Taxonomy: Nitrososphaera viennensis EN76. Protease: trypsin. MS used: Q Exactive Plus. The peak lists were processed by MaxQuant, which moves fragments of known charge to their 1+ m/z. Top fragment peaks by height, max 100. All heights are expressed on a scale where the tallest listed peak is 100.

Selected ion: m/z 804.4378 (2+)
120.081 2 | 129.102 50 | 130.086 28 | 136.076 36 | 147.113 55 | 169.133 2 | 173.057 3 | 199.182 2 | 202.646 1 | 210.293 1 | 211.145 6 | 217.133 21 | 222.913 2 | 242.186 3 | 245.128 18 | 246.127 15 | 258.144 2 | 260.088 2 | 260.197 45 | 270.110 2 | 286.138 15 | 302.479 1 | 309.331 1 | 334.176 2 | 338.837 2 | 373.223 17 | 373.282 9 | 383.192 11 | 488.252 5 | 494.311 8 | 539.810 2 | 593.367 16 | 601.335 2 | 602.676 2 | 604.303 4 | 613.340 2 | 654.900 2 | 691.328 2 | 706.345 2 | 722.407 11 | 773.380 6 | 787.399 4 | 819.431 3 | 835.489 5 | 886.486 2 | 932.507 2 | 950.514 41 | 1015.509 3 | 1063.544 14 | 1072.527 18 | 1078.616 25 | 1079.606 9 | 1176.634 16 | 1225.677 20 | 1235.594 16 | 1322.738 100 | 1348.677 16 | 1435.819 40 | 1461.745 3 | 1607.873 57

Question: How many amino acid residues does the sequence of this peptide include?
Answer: It contains 14 residues.

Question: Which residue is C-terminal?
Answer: The residue is lysine (K).

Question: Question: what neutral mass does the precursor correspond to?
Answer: Neutral mass = 2 × (m/z − 1.00728) = 1606.861 Da.

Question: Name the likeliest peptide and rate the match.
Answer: GDLPFKDIEGYLIK 99%

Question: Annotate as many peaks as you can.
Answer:
m/z 120.081: Imm-F
m/z 129.102: y(1)-H2O
m/z 130.086: y(1)-NH3
m/z 136.076: Imm-Y
m/z 147.113: y(1)
m/z 173.057: b(2)
m/z 211.145: internal LP
m/z 217.133: internal PF-CO
m/z 242.186: y(2)-H2O
m/z 245.128: internal PF
m/z 258.144: a(3)
m/z 260.197: y(2)
m/z 286.138: b(3)
m/z 334.176: internal GYL
m/z 373.223: internal PFK
m/z 373.282: y(3)
m/z 383.192: b(4)
m/z 488.252: internal PFKD
m/z 539.810: y(9)^2+
m/z 593.367: y(5)
m/z 601.335: internal PFKDI
m/z 613.340: y(10)^2+
m/z 722.407: y(6)
m/z 773.380: b(7)
m/z 835.489: y(7)
m/z 932.507: y(8)-H2O
m/z 950.514: y(8)
m/z 1015.509: b(9)
m/z 1072.527: b(10)
m/z 1078.616: y(9)
m/z 1225.677: y(10)
m/z 1235.594: b(11)
m/z 1322.738: y(11)
m/z 1348.677: b(12)
m/z 1435.819: y(12)
m/z 1461.745: b(13)
m/z 1607.873: precursor